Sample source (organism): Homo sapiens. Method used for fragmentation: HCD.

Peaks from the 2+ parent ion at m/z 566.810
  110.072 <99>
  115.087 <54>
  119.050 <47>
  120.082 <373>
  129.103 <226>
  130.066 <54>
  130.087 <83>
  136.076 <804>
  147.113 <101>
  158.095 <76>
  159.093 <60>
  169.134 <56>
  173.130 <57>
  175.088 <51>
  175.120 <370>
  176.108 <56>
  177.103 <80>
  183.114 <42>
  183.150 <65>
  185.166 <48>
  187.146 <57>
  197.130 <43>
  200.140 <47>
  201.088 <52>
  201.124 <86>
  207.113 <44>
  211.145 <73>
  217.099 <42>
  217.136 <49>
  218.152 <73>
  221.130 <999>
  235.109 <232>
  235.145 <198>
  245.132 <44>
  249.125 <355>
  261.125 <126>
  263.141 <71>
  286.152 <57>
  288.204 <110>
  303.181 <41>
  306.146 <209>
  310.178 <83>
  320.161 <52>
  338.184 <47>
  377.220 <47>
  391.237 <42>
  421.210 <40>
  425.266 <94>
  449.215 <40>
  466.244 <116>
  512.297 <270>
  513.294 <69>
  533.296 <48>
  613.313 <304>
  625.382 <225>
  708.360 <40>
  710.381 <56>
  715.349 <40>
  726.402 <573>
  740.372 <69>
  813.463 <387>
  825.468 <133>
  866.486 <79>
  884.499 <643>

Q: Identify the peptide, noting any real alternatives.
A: TFASTLSHLR (prob. 99%)

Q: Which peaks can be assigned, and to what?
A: y1 at 175.120 | y2 at 288.204 | y3 at 425.266 | y4 at 512.297 | y5 at 625.382 | y7 at 813.463 | y8 at 884.499 | b2 at 249.125 | b3 at 320.161 | b7 at 708.360 | y1-NH3 at 158.095 | y8-H2O at 866.486 | a2 at 221.130 | int. LS-CO at 173.130 | int. LS-H2O at 183.114 | int. LS at 201.124 | int. FAS at 306.146 | int. LSH at 338.184 | Imm-H at 110.072 | Imm-F at 120.082

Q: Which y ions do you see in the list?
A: y1, y2, y3, y4, y5, y7 and y8.

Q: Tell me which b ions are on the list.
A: b2, b3 and b7.

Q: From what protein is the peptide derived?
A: DNA-directed RNA polymerase II subunit RPB2 (POLR2B, P30876), residues 474 to 483.